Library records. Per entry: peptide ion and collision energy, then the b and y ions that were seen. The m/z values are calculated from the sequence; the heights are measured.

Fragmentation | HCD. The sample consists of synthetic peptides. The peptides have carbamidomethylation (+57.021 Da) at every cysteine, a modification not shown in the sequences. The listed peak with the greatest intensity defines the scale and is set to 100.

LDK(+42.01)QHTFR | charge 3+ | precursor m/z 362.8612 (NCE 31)
mz 175.119 | I 36 | ann y1
mz 229.118 | I 4 | ann b2
mz 280.651 | I 15 | ann y4^2+
mz 322.187 | I 34 | ann y2
mz 344.680 | I 2 | ann y5^2+
mz 399.224 | I 2 | ann b3
mz 423.235 | I 78 | ann y3
mz 429.733 | I 33 | ann y6^2+
mz 487.246 | I 46 | ann y7^2+
mz 560.294 | I 100 | ann y4
mz 688.353 | I 64 | ann y5

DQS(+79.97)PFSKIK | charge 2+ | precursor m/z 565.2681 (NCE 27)
mz 147.113 | I 33 | ann y1
mz 244.093 | I 52 | ann b2
mz 260.197 | I 21 | ann y2
mz 360.226 | I 9 | ann y6^2+
mz 388.292 | I 11 | ann y3
mz 411.091 | I 30 | ann b3
mz 443.725 | I 9 | ann y7^2+
mz 475.324 | I 17 | ann y4
mz 507.755 | I 62 | ann y8^2+
mz 622.392 | I 9 | ann y5
mz 655.212 | I 3 | ann b5
mz 719.445 | I 100 | ann y6
mz 870.339 | I 5 | ann b7
mz 886.443 | I 35 | ann y7
mz 983.423 | I 11 | ann b8

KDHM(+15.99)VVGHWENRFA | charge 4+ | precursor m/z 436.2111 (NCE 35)
mz 191.098 | I 7 | ann b3^2+
mz 237.123 | I 7 | ann y2
mz 244.129 | I 6 | ann b2
mz 264.615 | I 8 | ann b4^2+
mz 314.150 | I 2 | ann b5^2+
mz 372.518 | I 1 | ann y9^3+
mz 381.188 | I 31 | ann b3
mz 393.224 | I 13 | ann y3
mz 411.698 | I 16 | ann y6^2+
mz 460.724 | I 5 | ann b8^2+
mz 480.228 | I 54 | ann y7^2+
mz 500.238 | I 9 | ann y12^3+
mz 507.267 | I 81 | ann y4
mz 508.738 | I 51 | ann y8^2+
mz 528.224 | I 6 | ann b4
mz 538.581 | I 14 | ann y13^3+
mz 558.273 | I 55 | ann y9^2+
mz 607.807 | I 20 | ann y10^2+
mz 627.292 | I 3 | ann b5
mz 636.310 | I 100 | ann y5
mz 681.325 | I 6 | ann y11^2+
mz 822.389 | I 76 | ann y6
mz 959.448 | I 3 | ann y7
mz 1016.470 | I 10 | ann y8
mz 1115.538 | I 2 | ann y9

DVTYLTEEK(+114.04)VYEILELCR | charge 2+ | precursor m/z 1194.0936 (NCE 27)
mz 175.119 | I 5 | ann y1
mz 215.103 | I 6 | ann b2
mz 316.150 | I 24 | ann b3
mz 335.150 | I 18 | ann y2
mz 448.234 | I 33 | ann y3
mz 479.214 | I 24 | ann b4
mz 577.276 | I 40 | ann y4
mz 592.298 | I 21 | ann b5
mz 690.360 | I 42 | ann y5
mz 693.345 | I 17 | ann b6
mz 803.444 | I 36 | ann y6
mz 822.388 | I 6 | ann b7
mz 898.448 | I 24 | ann y13^2+
mz 932.487 | I 42 | ann y7
mz 951.431 | I 14 | ann b8
mz 954.990 | I 21 | ann y14^2+
mz 1036.522 | I 30 | ann y15^2+
mz 1087.046 | I 23 | ann y16^2+
mz 1095.550 | I 100 | ann y8
mz 1136.580 | I 5 | ann y17^2+
mz 1292.637 | I 17 | ann b10
mz 1436.757 | I 41 | ann y10
mz 1455.700 | I 8 | ann b11
mz 1565.799 | I 33 | ann y11
mz 1694.842 | I 28 | ann y12
mz 1697.827 | I 5 | ann b13
mz 1795.890 | I 37 | ann y13
mz 1908.974 | I 14 | ann y14

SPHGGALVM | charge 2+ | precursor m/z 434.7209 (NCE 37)
mz 150.058 | I 100 | ann y1
mz 185.092 | I 3 | ann b2
mz 249.127 | I 11 | ann y2
mz 322.151 | I 14 | ann b3
mz 379.172 | I 4 | ann b4
mz 391.205 | I 4 | ann y8^2+
mz 507.231 | I 58 | ann b6
mz 620.315 | I 45 | ann b7
mz 719.383 | I 3 | ann b8

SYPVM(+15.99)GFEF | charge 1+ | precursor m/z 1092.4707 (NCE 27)
mz 251.103 | I 2 | ann b2
mz 295.129 | I 1 | ann y2
mz 348.155 | I 6 | ann b3
mz 442.197 | I 2 | ann y3
mz 447.224 | I 4 | ann b4
mz 594.259 | I 5 | ann b5
mz 646.254 | I 18 | ann y5
mz 651.281 | I 3 | ann b6
mz 745.323 | I 2 | ann y6
mz 798.349 | I 5 | ann b7
mz 842.375 | I 100 | ann y7
mz 927.392 | I 4 | ann b8
mz 1005.439 | I 3 | ann y8

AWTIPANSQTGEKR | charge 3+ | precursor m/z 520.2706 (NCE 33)
mz 175.119 | I 4 | ann y1
mz 258.124 | I 16 | ann b2
mz 303.214 | I 6 | ann y2
mz 359.171 | I 7 | ann b3
mz 403.212 | I 1 | ann y7^2+
mz 460.233 | I 6 | ann y8^2+
mz 489.278 | I 4 | ann y4
mz 495.752 | I 5 | ann y9^2+
mz 544.278 | I 100 | ann y10^2+
mz 590.326 | I 7 | ann y5
mz 600.820 | I 6 | ann y11^2+
mz 651.344 | I 2 | ann y12^2+
mz 718.384 | I 3 | ann y6
mz 805.416 | I 6 | ann y7
mz 919.459 | I 8 | ann y8
mz 990.496 | I 5 | ann y9
mz 1087.549 | I 14 | ann y10

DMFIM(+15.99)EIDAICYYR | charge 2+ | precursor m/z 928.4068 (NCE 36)
mz 175.119 | I 33 | ann y1
mz 247.075 | I 100 | ann b2
mz 338.182 | I 15 | ann y2
mz 394.143 | I 48 | ann b3
mz 501.246 | I 17 | ann y3
mz 507.227 | I 4 | ann b4
mz 661.276 | I 53 | ann y4
mz 774.360 | I 27 | ann y5
mz 845.397 | I 94 | ann y6
mz 960.424 | I 90 | ann y7
mz 1073.508 | I 54 | ann y8
mz 1202.551 | I 54 | ann y9
mz 1349.586 | I 12 | ann y10

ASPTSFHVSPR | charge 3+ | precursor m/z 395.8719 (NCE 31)
mz 136.589 | I 1 | ann y2^2+
mz 159.076 | I 63 | ann b2
mz 175.119 | I 33 | ann y1
mz 272.172 | I 100 | ann y2
mz 298.169 | I 52 | ann y5^2+
mz 359.204 | I 98 | ann y3
mz 371.703 | I 27 | ann y6^2+
mz 415.219 | I 40 | ann y7^2+
mz 458.272 | I 96 | ann y4
mz 465.743 | I 65 | ann y8^2+
mz 514.270 | I 30 | ann y9^2+
mz 557.786 | I 2 | ann y10^2+
mz 595.331 | I 82 | ann y5
mz 742.399 | I 47 | ann y6
mz 829.432 | I 94 | ann y7
mz 930.479 | I 80 | ann y8